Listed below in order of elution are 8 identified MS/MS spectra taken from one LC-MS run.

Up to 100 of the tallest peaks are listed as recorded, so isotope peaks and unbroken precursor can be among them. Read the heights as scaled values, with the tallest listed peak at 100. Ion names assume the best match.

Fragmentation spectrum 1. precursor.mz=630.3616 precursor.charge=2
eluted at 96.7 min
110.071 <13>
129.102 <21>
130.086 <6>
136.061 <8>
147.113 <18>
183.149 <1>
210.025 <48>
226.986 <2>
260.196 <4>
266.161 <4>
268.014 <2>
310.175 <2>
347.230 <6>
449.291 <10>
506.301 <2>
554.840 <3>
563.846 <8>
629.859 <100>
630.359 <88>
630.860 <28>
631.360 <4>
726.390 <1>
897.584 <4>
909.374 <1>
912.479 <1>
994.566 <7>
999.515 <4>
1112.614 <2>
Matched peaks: 147.11 is y1, 310.18 is y2, 506.30 is y4, 994.57 is y8, 266.16 is b2, 129.10 is y1-H2O, 130.09 is y1-NH3, 630.36 is p²⁺, 110.07 is imm(H), 630.86 is p²⁺+i, 631.36 is p²⁺+2i
Proposed peptide: HKLEVFPVYK (high, 90%)
Elemental formula: C62H94N14O14 | Precursor mass error: +1.0 ppm | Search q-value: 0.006 | Source protein: Carbamoyl phosphate synthase large chain (carB, Q88DU6) | Precursor neutral mass: 1258.709 Da

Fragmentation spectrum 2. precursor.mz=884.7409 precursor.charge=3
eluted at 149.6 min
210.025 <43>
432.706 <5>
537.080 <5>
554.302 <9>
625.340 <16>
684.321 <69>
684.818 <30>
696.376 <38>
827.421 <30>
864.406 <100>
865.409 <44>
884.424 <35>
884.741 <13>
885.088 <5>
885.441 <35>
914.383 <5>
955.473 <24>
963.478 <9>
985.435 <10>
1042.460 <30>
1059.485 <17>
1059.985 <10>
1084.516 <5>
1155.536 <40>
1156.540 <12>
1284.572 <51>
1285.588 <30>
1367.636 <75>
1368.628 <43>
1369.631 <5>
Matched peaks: 554.30 is y4, 625.34 is y5, 696.38 is y6, 827.42 is y7, 955.47 is y8, 1084.52 is y9, 1367.64 is y12, 684.32 is y12²⁺, 914.38 is b7, 985.44 is b8, 1042.46 is b9, 1155.54 is b10, 1284.57 is b11, 684.82 is y12²⁺+i, 1156.54 is b10+i, 1368.63 is y12+i, 1369.63 is y12+2i
Proposed peptide: NFQQHC(+57.02)VAGIEPDAEQMAAHLER isolated at M+1 (high, 90%)
Elemental formula: C111H171N35O37S2 | Precursor neutral mass: 2651.201 Da (M+1 peak)

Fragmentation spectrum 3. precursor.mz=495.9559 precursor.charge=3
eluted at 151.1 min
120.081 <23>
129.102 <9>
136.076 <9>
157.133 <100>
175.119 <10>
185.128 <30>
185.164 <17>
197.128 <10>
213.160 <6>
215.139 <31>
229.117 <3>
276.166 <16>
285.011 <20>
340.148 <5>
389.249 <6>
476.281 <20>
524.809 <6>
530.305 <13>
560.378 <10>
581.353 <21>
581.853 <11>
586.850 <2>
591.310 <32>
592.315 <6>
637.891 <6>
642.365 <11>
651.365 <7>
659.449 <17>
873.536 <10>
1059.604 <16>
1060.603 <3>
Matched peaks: 560.38 is y5, 659.45 is y6, 873.54 is y8, 1059.60 is y10, 530.31 is y10²⁺, 586.85 is y11²⁺, 651.37 is y12²⁺, 185.13 is b2, 129.10 is y1-H2O, 642.37 is y12-H2O²⁺, 157.13 is a2, 185.16 is VL-CO internal, 213.16 is VL internal, 229.12 is ID internal, 1060.60 is y10+i
Proposed peptide: AIEIDADVVLKATK (high, 90%)
Elemental formula: C66H116N16O22 | Precursor mass error: +0.6 ppm | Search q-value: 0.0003 | Source protein: Uridylate kinase (pyrH, Q88MH8) | Precursor neutral mass: 1484.846 Da

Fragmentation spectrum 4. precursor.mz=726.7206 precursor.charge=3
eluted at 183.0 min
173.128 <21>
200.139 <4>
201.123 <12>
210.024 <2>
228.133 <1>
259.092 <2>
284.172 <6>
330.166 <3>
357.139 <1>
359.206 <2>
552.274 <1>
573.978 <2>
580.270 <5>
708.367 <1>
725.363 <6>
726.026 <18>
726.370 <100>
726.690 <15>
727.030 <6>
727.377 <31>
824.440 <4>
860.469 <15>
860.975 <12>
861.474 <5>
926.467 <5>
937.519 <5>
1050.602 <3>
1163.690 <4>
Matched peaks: 359.21 is y3, 824.44 is y7, 937.52 is y8, 1050.60 is y9, 1163.69 is y10, 860.47 is y16²⁺, 201.12 is b2, 330.17 is b3, 173.13 is a2, 259.09 is EE internal, 357.14 is PSGD internal, 860.98 is y16²⁺+i, 861.47 is y16²⁺+2i
Proposed peptide: SLEEPSGDTVLLLVTHQPSR (high, 90%)
Elemental formula: C94H156N26O33 | Precursor mass error: +3.3 ppm | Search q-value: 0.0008 | Source protein: DNA polymerase III subunit delta' (holB, Q88LG7) | Precursor neutral mass: 2177.140 Da

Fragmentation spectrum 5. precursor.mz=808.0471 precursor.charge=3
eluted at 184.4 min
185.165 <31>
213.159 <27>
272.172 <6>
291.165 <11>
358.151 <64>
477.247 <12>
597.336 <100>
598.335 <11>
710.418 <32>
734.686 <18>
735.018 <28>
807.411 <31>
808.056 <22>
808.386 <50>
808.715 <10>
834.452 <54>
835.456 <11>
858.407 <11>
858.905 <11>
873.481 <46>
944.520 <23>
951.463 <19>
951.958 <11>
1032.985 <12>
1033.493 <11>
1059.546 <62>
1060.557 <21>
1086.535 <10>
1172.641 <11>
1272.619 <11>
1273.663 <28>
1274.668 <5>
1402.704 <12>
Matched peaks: 291.17 is y3, 477.25 is y4, 834.45 is y7, 1086.54 is y9, 1272.62 is y10, 858.41 is y15²⁺, 951.46 is y17²⁺, 1032.99 is y18²⁺, 734.69 is y19³⁺, 358.15 is b3, 735.02 is y19³⁺+i, 835.46 is y7+i, 858.91 is y15²⁺+i, 951.96 is y17²⁺+i, 1033.49 is y18²⁺+i
Proposed peptide: YGHYSVAGESVWDHPFLWGSK (high, 90%)
Elemental formula: C115H152N28O31 | Precursor mass error: +0.7 ppm | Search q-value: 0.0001 | Precursor neutral mass: 2421.119 Da
Another precursor seems to contribute: LVETLDAYIPEPVR, charge 2, m/z 807.94; its peaks: 213.16 is b2, 597.34 is y5, 710.42 is y6, 873.48 is y7, 944.52 is y8, 1059.55 is y9

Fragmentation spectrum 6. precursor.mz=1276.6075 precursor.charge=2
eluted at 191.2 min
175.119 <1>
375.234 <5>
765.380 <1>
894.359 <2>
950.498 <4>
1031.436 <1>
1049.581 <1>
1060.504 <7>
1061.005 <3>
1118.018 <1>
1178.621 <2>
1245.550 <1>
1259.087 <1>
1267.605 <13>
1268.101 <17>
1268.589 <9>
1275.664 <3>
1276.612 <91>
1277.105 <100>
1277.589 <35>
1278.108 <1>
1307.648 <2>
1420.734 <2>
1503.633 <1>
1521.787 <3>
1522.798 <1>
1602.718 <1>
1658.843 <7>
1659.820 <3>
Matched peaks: 175.12 is y1, 375.23 is y3, 765.38 is y6, 950.50 is y8, 1049.58 is y9, 1178.62 is y10, 1307.65 is y11, 1420.73 is y12, 1521.79 is y13, 1658.84 is y14, 1060.50 is y18²⁺, 1118.02 is y19²⁺, 894.36 is b8, 1031.44 is b9, 1245.55 is b11, 1503.63 is b13, 1602.72 is b14, 1267.61 is p-H2O²⁺, 1061.01 is y18²⁺+i, 1268.10 is p-H2O²⁺+i, 1522.80 is y13+i
Proposed peptide: FGIDMNTDHTLEEVGKQFDVTR (very high, 99%)
Elemental formula: C110H170N30O38S | Precursor mass error: -0.3 ppm | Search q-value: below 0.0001 | Source protein: RNA polymerase sigma factor RpoD (rpoD, P52327) | Precursor neutral mass: 2551.200 Da

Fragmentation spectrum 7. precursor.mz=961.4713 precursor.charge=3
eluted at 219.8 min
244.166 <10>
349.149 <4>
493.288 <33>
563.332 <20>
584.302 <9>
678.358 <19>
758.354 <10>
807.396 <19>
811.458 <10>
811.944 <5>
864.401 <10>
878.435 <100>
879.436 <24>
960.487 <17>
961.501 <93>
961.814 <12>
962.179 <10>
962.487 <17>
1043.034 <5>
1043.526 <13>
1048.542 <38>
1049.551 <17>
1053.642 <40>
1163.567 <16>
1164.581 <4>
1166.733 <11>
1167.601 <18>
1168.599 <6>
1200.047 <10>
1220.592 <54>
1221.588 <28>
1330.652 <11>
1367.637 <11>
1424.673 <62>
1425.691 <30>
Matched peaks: 563.33 is y5, 678.36 is y6, 807.40 is y7, 878.44 is y8, 1048.54 is y10, 1163.57 is y11, 1220.59 is y12, 1367.64 is y13, 1424.67 is y14, 493.29 is b5, 1167.60 is b11, 584.30 is b11²⁺, 1330.65 is b12, 349.15 is YQG internal, 879.44 is y8+i, 1049.55 is y10+i, 1168.60 is b11+i, 1221.59 is y12+i
Proposed peptide: AKGHVPFLDMAYQGFGDGIAEDAFAVR (high, 90%)
Elemental formula: C131H192N34O38S | Precursor mass error: +2.2 ppm | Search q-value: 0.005 | Source protein: Aminotransferase (tyrB, Q88LG1) | Precursor neutral mass: 2881.392 Da

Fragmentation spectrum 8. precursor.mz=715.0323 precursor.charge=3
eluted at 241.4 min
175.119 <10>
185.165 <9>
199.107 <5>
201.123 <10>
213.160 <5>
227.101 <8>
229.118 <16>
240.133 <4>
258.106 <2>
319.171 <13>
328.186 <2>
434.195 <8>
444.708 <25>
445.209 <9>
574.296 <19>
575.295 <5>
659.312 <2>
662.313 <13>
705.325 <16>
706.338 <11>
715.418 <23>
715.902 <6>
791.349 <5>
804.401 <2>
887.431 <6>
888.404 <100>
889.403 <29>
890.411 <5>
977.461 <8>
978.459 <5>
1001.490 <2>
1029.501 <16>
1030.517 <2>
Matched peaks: 175.12 is y1, 319.17 is y3, 434.20 is y4, 662.31 is y6, 791.35 is y7, 888.40 is y8, 444.71 is y8²⁺, 1001.49 is y9, 213.16 is b2, 659.31 is b7, 1029.50 is b10, 185.17 is a2, 199.11 is PE-CO internal, 201.12 is LS internal, 227.10 is PE internal, 229.12 is LD internal, 258.11 is QE internal, 445.21 is y8²⁺+i, 889.40 is y8+i, 890.41 is y8+2i
Proposed peptide: VLSAC(+57.02)GALQELLPELDDGSR (high, 90%)
Elemental formula: C90H151N25O33S | Precursor mass error: +5.8 ppm | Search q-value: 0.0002 | Source protein: Multifunctional CCA protein (cca, Q88QU2) | Precursor neutral mass: 2142.075 Da

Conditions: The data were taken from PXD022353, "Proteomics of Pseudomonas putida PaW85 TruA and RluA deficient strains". Sample origin: Pseudomonas putida KT2440. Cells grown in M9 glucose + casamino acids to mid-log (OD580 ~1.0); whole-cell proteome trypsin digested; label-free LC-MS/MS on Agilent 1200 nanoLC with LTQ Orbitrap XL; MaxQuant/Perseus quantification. Recorded for this sample: strain: PaW85 (KT2440 isogenic); material: whole cells; genotype: rluA deletion; medium: M9 glucose + casamino acids; time: mid-log phase. The proteins were cleaved with trypsin. Recorded on LTQ Orbitrap XL.